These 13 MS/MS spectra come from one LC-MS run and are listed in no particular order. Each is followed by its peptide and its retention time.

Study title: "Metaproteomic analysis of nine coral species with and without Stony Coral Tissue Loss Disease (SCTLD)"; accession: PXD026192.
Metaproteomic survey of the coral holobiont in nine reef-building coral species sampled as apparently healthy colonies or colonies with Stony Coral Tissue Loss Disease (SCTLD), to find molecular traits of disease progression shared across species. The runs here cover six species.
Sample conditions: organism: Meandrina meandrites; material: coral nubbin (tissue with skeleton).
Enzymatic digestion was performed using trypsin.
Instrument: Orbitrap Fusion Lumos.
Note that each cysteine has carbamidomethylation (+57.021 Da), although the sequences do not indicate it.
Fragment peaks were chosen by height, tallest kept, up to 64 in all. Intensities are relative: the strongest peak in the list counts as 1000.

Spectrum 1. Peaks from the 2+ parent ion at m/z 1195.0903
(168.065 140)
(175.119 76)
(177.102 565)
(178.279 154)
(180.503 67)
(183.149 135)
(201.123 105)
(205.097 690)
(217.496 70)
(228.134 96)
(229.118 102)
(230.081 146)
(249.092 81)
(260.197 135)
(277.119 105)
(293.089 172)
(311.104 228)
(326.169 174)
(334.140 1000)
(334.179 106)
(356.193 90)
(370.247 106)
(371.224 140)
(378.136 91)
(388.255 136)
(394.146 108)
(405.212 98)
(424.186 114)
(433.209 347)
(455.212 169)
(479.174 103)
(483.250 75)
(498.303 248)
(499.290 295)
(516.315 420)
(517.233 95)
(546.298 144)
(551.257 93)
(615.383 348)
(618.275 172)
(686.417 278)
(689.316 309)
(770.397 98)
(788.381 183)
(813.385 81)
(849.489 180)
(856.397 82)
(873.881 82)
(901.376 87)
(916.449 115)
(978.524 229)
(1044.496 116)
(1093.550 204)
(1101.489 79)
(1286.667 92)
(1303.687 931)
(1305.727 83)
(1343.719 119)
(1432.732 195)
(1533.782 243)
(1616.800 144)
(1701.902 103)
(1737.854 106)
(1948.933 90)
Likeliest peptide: GFEVLYM[Oxidation]TEPIDEYAVQQLK 0.99
Labelled peaks:
a2	177.10
int(EV-CO)	201.12
b2	205.10
int(VQ)	228.13
int(EV)	229.12
int(M[Oxidation]T)	249.09
y2	260.20
int(FE)	277.12
int(YM[Oxidation])	311.10
int(PID)	326.17
b3	334.14
int(VQQ)	356.19
y3-H2O	370.25
y3-NH3	371.22
int(M[Oxidation]TE)	378.14
y3	388.26
a4	405.21
b4	433.21
int(EPID)	455.21
int(DEYA)	479.17
y4-H2O	498.30
y4-NH3	499.29
y4	516.32
b5	546.30
y5	615.38
int(PIDEY)	618.28
y6	686.42
int(PIDEYA)	689.32
y7	849.49
b7	856.40
y8	978.52
y9	1093.55
y11-NH3	1286.67
y11	1303.69
y12	1432.73
y13	1533.78
RT (min): 62.7

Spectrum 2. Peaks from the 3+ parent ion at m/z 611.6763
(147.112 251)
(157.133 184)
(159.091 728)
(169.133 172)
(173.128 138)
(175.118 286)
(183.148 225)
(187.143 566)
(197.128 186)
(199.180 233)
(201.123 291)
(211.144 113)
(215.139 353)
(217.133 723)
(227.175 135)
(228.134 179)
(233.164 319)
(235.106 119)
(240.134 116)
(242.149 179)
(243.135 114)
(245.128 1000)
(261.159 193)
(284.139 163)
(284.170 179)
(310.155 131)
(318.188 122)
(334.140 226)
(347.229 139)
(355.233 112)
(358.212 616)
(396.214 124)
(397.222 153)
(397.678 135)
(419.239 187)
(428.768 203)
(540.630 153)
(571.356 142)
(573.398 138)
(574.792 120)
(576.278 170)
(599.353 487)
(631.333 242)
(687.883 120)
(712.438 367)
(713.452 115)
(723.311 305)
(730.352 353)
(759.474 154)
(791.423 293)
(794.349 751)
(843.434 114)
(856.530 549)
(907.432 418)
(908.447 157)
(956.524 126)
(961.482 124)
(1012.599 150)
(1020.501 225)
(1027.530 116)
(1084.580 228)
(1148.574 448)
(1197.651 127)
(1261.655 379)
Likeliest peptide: LTPFILGALLAM[Oxidation]YEHK 0.90
Labelled peaks:
y1	147.11
a2	187.14
b2-H2O	197.13
b2	215.14
int(LGA)	242.15
y2	284.17
int(ILGA)	355.23
int(PFI)	358.21
y6++	397.68
y10++	574.79
y4	576.28
int(PFILGA)	599.35
y11++	631.33
y5	723.31
y6-CH4SO	730.35
y6	794.35
y7-CH4SO	843.43
y7	907.43
y8-CH4SO	956.52
y10-CH4SO	1084.58
y10	1148.57
y11	1261.66
RT (min): 68.1

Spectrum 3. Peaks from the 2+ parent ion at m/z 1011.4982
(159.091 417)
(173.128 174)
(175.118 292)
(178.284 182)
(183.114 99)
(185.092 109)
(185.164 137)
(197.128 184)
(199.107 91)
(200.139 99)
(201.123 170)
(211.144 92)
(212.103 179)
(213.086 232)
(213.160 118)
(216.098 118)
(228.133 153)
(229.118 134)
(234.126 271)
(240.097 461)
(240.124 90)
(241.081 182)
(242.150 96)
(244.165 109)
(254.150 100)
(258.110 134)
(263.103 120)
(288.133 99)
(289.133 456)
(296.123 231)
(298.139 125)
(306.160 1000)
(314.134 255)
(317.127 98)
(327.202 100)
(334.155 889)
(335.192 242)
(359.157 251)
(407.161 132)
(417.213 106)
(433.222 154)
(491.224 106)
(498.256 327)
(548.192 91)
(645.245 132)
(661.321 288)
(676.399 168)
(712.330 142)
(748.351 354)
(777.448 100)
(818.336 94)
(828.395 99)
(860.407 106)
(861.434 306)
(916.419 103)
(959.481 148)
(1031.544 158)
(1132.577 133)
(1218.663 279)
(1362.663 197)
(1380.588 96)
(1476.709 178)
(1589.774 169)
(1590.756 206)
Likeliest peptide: WFVLDDNTGLLSYYTSK 0.99
Labelled peaks:
W immonium	159.09
a2	306.16
b2	334.16
y3	335.19
b3	433.22
y4	498.26
y5	661.32
y6	748.35
y7	861.43
y9	1031.54
y10	1132.58
y14	1589.77
RT (min): 67.9

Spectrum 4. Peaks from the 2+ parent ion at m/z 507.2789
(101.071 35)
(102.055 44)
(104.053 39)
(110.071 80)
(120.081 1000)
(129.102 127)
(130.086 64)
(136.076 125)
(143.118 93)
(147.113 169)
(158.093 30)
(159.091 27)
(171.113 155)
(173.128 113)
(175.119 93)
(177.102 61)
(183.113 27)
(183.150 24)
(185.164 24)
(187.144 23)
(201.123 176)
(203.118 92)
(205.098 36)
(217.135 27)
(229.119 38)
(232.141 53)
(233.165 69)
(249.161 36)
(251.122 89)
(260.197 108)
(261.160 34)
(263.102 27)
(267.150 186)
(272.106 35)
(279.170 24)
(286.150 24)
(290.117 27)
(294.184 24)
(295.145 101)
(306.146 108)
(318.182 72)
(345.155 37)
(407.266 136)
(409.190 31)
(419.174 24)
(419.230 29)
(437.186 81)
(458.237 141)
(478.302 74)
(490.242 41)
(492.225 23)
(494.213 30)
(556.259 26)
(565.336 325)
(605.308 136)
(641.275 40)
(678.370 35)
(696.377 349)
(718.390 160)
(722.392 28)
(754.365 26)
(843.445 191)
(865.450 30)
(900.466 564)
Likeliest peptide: LGFMSAFIK 0.99
Labelled peaks:
M immonium	104.05
F immonium	120.08
y1-H2O	129.10
y1-NH3	130.09
a2	143.12
y1	147.11
b2	171.11
int(GF-CO)	177.10
int(GF)	205.10
int(FI-CO)	233.17
y2	260.20
int(FI)	261.16
int(MSA-H2O)	272.11
int(MSA)	290.12
int(SAF)	306.15
b3	318.18
y3	407.27
int(SAFI)	419.23
int(FMSA)	437.19
y4	478.30
y5	565.34
y6-H2O	678.37
y6	696.38
b7	754.37
y7	843.45
y8	900.47
RT (min): 53.9

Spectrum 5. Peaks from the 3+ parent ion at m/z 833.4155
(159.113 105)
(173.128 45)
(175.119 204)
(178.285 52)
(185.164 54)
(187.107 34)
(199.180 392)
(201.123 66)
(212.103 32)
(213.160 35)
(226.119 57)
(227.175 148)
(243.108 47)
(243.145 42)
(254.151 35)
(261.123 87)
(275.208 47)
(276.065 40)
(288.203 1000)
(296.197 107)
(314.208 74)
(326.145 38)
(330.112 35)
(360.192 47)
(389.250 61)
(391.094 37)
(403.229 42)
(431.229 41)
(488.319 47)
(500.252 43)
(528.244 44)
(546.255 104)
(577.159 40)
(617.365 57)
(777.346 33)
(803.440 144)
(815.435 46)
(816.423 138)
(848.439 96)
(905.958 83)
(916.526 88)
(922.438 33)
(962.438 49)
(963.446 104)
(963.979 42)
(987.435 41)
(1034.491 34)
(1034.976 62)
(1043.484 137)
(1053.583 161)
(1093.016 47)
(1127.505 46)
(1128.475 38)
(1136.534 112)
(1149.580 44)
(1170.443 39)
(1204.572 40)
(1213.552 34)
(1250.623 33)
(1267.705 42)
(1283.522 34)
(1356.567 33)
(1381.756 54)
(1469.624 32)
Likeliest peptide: IISVCDDGEQNTIHLWEVNKK 0.99
Labelled peaks:
a2	199.18
b2	227.18
y2	275.21
b3-H2O	296.20
b3	314.21
y3	389.25
int(CDD)	391.09
y4	488.32
y5	617.37
y6	803.44
y14++	848.44
y15++	905.96
y7	916.53
y17-NH3++	1034.98
y17++	1043.48
y8	1053.58
y18++	1093.02
y19++	1136.53
y10	1267.71
y11	1381.76
RT (min): 43.6

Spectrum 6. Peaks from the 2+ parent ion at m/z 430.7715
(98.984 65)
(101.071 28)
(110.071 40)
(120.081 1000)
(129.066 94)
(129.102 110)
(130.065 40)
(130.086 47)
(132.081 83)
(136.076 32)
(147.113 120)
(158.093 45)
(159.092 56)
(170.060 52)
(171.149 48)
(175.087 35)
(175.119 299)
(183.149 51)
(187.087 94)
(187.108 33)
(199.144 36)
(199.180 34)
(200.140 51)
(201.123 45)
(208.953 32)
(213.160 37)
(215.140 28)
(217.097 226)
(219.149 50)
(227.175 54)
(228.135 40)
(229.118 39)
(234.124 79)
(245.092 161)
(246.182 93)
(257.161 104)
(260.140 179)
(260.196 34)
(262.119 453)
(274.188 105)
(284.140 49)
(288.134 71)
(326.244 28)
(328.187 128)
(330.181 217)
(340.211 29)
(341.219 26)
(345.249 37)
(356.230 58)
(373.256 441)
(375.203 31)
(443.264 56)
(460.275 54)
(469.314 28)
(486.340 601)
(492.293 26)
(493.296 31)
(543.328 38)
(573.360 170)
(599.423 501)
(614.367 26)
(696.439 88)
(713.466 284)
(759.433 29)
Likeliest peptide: FNILVVR 0.99
Labelled peaks:
F immonium	120.08
y1-NH3	158.09
int(VV-CO)	171.15
y1	175.12
int(VV)	199.14
int(IL-CO)	199.18
int(NI-CO)	200.14
int(LV)	213.16
int(IL)	227.18
int(NI)	228.14
a2	234.12
b2-NH3	245.09
y2-NH3	257.16
b2	262.12
y2	274.19
int(ILV)	326.24
int(NIL)	341.22
y3-NH3	356.23
y3	373.26
b3	375.20
y4-NH3	469.31
y4	486.34
y5	599.42
y6-NH3	696.44
y6	713.47
RT (min): 44.8

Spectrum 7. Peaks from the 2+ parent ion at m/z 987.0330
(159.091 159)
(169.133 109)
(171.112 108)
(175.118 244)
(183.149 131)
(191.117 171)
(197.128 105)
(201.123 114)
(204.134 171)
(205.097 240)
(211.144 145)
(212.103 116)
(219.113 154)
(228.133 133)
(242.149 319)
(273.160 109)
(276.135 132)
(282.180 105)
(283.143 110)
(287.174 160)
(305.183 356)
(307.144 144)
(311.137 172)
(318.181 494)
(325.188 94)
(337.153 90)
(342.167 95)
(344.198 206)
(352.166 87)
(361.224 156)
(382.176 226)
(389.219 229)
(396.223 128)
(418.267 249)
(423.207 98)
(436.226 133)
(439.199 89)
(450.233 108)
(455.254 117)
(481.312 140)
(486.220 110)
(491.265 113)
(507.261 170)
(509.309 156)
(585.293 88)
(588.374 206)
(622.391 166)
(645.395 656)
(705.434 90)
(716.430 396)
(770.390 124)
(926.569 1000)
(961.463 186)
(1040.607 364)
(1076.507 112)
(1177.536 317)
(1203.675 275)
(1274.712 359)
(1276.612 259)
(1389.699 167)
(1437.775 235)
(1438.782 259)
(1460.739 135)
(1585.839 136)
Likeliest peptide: FGIAFYAYNPLAGGLLTGK 0.99
Labelled peaks:
int(GI)	171.11
int(PL-CO)	183.15
int(AF-CO)	191.12
y2	204.13
b2	205.10
int(PL)	211.14
int(NP)	212.10
int(AF)	219.11
int(GGL)	228.13
int(GIA)	242.15
int(PLA)	282.18
int(FY-CO)	283.14
y3-H2O	287.17
y3	305.18
int(FY)	311.14
b3	318.18
int(NPL)	325.19
a4	361.22
int(AFY)	382.18
b4	389.22
int(NPLA)	396.22
y4	418.27
int(PLAGGL)	509.31
y6	588.37
y7	645.40
y8	716.43
b7	770.39
y10	926.57
y11	1040.61
y12	1203.68
y13	1274.71
y14	1437.78
y14 iso1	1438.78
RT (min): 69.2

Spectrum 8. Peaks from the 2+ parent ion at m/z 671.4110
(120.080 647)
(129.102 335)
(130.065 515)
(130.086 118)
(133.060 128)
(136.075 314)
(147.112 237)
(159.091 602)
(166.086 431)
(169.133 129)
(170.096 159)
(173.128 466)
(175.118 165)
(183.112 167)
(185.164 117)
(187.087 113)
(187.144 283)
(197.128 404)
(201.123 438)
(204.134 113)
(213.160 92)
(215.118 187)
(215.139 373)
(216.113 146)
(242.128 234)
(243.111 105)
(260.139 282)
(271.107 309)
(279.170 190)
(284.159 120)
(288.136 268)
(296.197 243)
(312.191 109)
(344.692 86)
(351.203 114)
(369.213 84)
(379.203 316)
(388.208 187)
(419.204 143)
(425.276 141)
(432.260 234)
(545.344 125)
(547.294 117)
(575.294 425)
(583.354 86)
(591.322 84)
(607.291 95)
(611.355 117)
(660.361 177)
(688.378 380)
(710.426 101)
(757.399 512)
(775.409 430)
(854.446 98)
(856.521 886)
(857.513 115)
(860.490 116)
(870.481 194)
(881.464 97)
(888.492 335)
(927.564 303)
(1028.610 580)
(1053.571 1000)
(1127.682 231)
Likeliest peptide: LTVTAPTLLWVK 0.99
Labelled peaks:
y1-H2O	129.10
y1-NH3	130.09
y1	147.11
W immonium	159.09
a2	187.14
b2-H2O	197.13
b2	215.14
b3-H2O	296.20
int(PTL)	312.19
int(VTAP)	369.21
int(PTLL)	425.28
y3	432.26
y4	545.34
int(PTLLW)	611.36
int(PTLLWV)	710.43
y7	856.52
y8	927.56
y9	1028.61
y10	1127.68
RT (min): 57.1

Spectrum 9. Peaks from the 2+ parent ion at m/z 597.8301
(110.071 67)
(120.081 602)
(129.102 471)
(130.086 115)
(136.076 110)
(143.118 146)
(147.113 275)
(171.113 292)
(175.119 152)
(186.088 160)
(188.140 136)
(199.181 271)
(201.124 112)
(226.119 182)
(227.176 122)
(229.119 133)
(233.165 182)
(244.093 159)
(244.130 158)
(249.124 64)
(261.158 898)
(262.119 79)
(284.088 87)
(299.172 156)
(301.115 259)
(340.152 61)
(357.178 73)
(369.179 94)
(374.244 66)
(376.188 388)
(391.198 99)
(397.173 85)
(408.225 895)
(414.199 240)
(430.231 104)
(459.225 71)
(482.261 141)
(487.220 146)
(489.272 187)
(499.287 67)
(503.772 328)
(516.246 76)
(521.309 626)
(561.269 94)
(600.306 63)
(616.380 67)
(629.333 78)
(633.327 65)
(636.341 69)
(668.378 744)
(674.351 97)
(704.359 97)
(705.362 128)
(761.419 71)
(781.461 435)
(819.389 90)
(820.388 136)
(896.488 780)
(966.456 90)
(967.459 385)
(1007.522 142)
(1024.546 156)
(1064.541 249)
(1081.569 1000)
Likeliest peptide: LGQDLFLFNK 0.99
Labelled peaks:
F immonium	120.08
y1-H2O	129.10
y1-NH3	130.09
a2	143.12
y1	147.11
b2	171.11
int(GQ)	186.09
int(DL-CO)	201.12
int(DL)	229.12
int(QD)	244.09
y2-NH3	244.13
y2	261.16
int(FN)	262.12
b3	299.17
int(GQD)	301.12
int(QDL)	357.18
int(LFL)	374.24
int(DLF)	376.19
y3-NH3	391.20
b4-NH3	397.17
y3	408.23
b4	414.20
int(DLFL)	489.27
y8-H2O++	503.77
y4	521.31
y5	668.38
b6	674.35
y6	781.46
y7	896.49
y8-NH3	1007.52
y8	1024.55
y9-NH3	1064.54
y9	1081.57
RT (min): 53.6

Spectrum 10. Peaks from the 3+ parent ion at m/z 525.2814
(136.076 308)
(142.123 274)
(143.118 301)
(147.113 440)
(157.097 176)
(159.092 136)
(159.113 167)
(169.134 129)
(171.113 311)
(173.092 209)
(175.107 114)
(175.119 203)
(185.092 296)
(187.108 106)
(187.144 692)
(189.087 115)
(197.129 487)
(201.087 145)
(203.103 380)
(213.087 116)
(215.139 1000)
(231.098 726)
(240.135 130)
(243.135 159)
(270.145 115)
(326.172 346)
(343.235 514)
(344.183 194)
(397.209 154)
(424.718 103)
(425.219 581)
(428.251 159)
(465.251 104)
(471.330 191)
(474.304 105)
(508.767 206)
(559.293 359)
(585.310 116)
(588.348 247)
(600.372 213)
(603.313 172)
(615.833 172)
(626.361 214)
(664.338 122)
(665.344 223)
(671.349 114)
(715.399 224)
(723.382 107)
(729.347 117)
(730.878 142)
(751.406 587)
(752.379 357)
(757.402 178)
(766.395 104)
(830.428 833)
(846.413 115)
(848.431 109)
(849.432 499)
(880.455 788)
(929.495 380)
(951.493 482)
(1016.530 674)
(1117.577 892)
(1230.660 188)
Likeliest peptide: ITEITSVDDEKPVK 0.99
Labelled peaks:
y1	147.11
int(SV-CO)	159.11
int(SV)	187.11
a2	187.14
int(TS)	189.09
b2-H2O	197.13
int(TE-CO)	203.10
int(TE-H2O)	213.09
b2	215.14
int(TE)	231.10
int(EI)	243.14
b3-H2O	326.17
y3	343.24
b3	344.18
y8++	465.25
y4	471.33
y9++	508.77
y10++	559.29
y5	600.37
y11++	615.83
y12-H2O++	671.35
y6	715.40
y13++	730.88
y7	830.43
y8	929.50
y9	1016.53
y10	1117.58
y11	1230.66
RT (min): 29.9

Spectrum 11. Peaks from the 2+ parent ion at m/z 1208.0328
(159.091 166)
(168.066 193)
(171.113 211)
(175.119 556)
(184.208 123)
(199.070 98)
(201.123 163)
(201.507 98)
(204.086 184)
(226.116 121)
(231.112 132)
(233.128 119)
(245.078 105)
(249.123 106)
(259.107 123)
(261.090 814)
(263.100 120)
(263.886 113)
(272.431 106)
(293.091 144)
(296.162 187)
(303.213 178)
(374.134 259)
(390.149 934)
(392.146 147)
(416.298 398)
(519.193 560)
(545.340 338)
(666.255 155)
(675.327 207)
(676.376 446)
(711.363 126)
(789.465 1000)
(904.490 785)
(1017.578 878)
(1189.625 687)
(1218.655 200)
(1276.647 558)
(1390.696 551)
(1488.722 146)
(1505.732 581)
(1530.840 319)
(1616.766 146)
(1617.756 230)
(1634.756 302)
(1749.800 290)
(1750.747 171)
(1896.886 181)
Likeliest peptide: [Gln->pyro-Glu]-QFMEFDEDNSGDIDIMELKR 0.99
Labelled peaks:
y1	175.12
a2	231.11
int(DE)	245.08
b2	259.11
int(ME)	261.09
y2	303.21
int(EFD-H2O)	374.13
b3	390.15
int(EFD)	392.15
y3	416.30
b4	519.19
y4	545.34
b5	666.26
y5	676.38
y6	789.47
y7	904.49
y8	1017.58
y10	1189.63
y11	1276.65
y12	1390.70
y13-NH3	1488.72
y13	1505.73
y14-H2O	1616.77
y14-NH3	1617.76
y14	1634.76
y15	1749.80
y16	1896.89
RT (min): 67.2

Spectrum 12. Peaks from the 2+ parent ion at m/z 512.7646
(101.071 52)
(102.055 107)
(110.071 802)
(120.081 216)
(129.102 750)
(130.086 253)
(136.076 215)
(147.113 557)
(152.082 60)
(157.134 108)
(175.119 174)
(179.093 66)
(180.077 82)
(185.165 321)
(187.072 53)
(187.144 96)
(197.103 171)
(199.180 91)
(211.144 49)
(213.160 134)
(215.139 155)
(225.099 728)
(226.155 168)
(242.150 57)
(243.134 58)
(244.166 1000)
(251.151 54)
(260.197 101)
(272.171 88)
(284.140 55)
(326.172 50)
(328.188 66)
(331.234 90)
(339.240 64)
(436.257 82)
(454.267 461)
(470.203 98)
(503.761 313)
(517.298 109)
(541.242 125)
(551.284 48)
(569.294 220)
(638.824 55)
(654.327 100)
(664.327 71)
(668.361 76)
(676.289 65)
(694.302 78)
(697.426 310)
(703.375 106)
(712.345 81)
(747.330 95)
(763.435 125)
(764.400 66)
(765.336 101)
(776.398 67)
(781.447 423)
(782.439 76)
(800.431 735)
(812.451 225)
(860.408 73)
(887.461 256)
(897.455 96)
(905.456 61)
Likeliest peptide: HSPWGEALK 0.99
Labelled peaks:
E immonium	102.06
H immonium	110.07
y1-H2O	129.10
y1-NH3	130.09
y1	147.11
a2	197.10
b2	225.10
y2	260.20
y3	331.23
int(PWGE)	470.20
parent-H2O++	503.76
y5	517.30
int(PWGEA)	541.24
int(PWGEAL)	654.33
b6-H2O	676.29
b6	694.30
y6	703.38
b7-H2O	747.33
b7	765.34
y7	800.43
b8-H2O	860.41
y8	887.46
RT (min): 27.3

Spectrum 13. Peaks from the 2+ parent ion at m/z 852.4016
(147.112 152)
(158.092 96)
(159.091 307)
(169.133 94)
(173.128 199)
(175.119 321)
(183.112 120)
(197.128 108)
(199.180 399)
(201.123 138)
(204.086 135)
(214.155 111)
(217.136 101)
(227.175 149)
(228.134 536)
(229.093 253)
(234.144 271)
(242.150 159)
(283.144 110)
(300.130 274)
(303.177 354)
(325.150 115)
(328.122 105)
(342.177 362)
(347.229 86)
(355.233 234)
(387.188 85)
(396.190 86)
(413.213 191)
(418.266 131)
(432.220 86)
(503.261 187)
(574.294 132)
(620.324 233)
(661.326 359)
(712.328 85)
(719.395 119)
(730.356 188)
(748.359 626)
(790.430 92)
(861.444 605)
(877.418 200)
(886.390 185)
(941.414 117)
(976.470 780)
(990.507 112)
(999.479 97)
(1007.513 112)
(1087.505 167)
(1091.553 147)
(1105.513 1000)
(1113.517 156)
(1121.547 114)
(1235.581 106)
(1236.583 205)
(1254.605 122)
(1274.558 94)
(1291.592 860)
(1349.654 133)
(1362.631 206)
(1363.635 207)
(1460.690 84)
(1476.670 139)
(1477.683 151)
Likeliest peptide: INNAWEDLSSAAEQR 0.99
Labelled peaks:
y1-NH3	158.09
W immonium	159.09
int(LS-CO)	173.13
y1	175.12
int(LS-H2O)	183.11
int(LS)	201.12
b2	228.13
int(NN)	229.09
int(NNA)	300.13
y2	303.18
b3-NH3	325.15
b3	342.18
b4-NH3	396.19
b4	413.21
y3	432.22
y4	503.26
y5	574.29
y6	661.33
y7	748.36
y8	861.44
y9	976.47
y10-H2O	1087.51
y10	1105.51
y11-NH3	1274.56
y11	1291.59
y12	1362.63
y12 iso1	1363.64
y13	1476.67
y13 iso1	1477.68
RT (min): 46.3